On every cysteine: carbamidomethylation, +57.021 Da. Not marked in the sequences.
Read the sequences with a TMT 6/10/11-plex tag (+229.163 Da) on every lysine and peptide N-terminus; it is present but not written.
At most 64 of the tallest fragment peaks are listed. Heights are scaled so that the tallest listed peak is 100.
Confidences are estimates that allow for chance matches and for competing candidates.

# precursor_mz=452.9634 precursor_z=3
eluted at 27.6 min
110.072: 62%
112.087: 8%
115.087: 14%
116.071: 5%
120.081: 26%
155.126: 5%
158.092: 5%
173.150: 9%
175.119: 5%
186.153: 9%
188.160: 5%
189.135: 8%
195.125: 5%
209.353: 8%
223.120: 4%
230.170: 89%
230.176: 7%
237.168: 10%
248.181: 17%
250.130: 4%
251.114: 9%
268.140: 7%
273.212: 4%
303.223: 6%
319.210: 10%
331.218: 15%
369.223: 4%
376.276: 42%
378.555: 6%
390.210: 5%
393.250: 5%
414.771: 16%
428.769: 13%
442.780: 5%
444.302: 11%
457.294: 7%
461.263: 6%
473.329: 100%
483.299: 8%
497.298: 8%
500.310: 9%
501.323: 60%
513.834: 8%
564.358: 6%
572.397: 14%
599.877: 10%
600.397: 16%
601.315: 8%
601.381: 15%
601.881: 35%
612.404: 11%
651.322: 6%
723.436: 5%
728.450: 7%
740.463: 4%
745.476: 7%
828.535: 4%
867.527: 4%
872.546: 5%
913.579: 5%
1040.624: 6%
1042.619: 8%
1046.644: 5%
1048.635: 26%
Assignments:
376.276	y1 +K
473.329	y2 +P
237.168	y2++
913.579	y6
457.294	y6++
513.834	y7++ +L
331.218	b1 +T
444.302	b2 +L
501.323	b3 +G
600.397	b4 +V
728.450	b5 +Q
442.780	b6++ +R
612.404	y3-NH3
740.463	y4-NH3
867.527	b6-NH3
303.223	a1
572.397	a4
112.087	Imm-R-NH3
230.170	whole tag
Proposed sequence: TLGVQRPK
ID confidence: 0.99
Chemical formula: C55[13C]8H111N15[15N]2O15 | Precursor error: +2.1 ppm | Explained intensity: 48% | Bond coverage: 7 of 7 | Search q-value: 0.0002 | From protein: Myb-binding protein 1A (MYBBP1A, Q9BQG0) | Position in protein: 1141-1148 | Species: Homo sapiens | Measured neutral mass: 1355.868 Da | Residues the ladder does not order: none

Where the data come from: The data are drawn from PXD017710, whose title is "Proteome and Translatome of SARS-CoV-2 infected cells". The sample under study is from Homo sapiens. Conditions of this sample: run type: fraction series; material: cells; fraction: 8. The digestion used trypsin. The peptide ions were fragmented by HCD; the mass spectrometer was Q Exactive HF.